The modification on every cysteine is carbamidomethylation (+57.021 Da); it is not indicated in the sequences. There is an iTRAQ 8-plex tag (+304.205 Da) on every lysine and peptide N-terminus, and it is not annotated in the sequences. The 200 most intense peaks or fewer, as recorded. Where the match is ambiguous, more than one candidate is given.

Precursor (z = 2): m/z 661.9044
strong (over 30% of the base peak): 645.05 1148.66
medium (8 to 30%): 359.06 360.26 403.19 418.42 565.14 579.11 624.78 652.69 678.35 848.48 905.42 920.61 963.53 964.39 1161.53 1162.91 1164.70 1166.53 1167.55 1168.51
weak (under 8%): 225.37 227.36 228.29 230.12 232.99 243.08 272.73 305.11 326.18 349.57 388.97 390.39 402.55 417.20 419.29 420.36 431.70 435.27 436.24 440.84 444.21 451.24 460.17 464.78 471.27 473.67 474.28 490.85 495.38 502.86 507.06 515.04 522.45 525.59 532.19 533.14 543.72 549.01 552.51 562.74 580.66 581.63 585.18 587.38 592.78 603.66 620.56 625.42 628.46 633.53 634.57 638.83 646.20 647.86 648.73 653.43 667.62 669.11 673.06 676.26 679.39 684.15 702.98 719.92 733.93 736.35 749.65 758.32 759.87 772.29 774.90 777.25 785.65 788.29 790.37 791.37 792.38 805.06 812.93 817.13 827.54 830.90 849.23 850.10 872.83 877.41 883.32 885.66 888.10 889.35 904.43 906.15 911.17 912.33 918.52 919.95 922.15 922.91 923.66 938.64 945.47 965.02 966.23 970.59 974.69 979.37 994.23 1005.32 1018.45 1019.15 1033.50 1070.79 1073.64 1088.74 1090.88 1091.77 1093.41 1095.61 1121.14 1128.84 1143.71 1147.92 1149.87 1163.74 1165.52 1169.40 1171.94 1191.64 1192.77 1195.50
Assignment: LFILEIDR
ID confidence: high, 99%
Elemental formula: C55[13C]7H103N14[15N]O16
Calculated mass: 1321.7912 Da
Mass error: +2.3 ppm
Matched intensity: 34%
Backbone bonds with an ion: 7 of 7
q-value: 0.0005
Source protein: Peroxisomal targeting signal 2 receptor (PEX7, P39108)
Location: 40-47
Protein's organism: Saccharomyces cerevisiae
Residues whose order the peaks leave open: none
Fragment ions: 403.19 = y3 | 418.42 = b1 | 419.29 = b1 isotope | 532.19 = y4 | 533.14 = y4 isotope | 565.14 = b2 | 645.05 = y5 | 646.20 = y5 isotope | 652.69 = precursor-H2O^2+ | 678.35 = b3 | 679.39 = b3 isotope | 758.32 = y6 | 791.37 = b4 | 792.38 = b4 isotope | 905.42 = y7 | 920.61 = b5 | 1033.50 = b6 | 1148.66 = b7

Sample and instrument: Sample from Saccharomyces cerevisiae. The sample was digested using trypsin. Peptides were fragmented with CID. Fragments were measured at unit resolution, so match them within 0.5 m/z.